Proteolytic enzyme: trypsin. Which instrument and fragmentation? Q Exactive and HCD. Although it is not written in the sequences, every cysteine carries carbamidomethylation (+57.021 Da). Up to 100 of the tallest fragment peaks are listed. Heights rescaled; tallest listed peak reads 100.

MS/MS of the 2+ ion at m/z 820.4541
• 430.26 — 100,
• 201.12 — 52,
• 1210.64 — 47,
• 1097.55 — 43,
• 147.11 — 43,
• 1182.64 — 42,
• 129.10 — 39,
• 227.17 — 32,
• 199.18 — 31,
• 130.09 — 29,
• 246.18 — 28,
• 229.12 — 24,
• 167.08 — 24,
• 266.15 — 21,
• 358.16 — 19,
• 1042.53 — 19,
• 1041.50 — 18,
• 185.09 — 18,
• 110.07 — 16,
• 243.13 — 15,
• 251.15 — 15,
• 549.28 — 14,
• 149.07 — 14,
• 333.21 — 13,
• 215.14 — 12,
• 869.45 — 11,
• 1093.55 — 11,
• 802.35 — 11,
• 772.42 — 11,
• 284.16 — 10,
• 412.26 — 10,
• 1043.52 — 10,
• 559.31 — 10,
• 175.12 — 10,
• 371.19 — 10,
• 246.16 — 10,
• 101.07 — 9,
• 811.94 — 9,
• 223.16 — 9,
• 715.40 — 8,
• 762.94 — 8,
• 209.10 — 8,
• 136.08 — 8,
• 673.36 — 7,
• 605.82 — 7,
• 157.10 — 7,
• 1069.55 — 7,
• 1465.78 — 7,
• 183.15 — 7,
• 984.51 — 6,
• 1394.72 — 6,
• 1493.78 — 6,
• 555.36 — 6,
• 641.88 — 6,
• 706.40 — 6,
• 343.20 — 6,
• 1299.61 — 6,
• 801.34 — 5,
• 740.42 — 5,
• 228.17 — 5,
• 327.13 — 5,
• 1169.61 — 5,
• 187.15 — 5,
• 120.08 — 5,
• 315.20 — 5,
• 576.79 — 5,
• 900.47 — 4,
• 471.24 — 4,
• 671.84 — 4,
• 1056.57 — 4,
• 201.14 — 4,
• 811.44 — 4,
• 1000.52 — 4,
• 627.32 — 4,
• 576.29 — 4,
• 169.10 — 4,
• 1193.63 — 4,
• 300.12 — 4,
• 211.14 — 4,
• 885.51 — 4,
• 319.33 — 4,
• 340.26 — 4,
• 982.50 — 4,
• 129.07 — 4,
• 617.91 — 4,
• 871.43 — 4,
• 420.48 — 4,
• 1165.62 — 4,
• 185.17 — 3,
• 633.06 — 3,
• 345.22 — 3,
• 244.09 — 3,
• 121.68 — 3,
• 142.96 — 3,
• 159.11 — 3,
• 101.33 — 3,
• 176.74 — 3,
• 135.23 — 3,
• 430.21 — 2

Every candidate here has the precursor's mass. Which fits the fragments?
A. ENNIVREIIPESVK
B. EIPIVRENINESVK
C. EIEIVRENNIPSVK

Pick C, EIEIVRENNIPSVK. Count of matched b and y ions: 8 for A, 6 for B and 13 for C.

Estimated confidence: high, 98%
Fragment matches: 129.10 = y1-H2O; 130.09 = y1-NH3; 147.11 = y1; 215.14 = a2; 243.13 = b2; 246.18 = y2; 266.15 = internal-PSV-H2O; 284.16 = internal-PSV; 315.20 = y3-H2O; 333.21 = y3; 412.26 = y4-H2O; 430.26 = y4; 549.28 = b9 2+; 605.82 = b10 2+; 811.44 = precursor-H2O 2+; 811.94 = precursor-NH3 2+; 900.47 = y8; 1056.57 = y9; 1069.55 = a9; 1097.55 = b9; 1182.64 = a10; 1210.64 = b10; 1394.72 = b12; 1493.78 = b13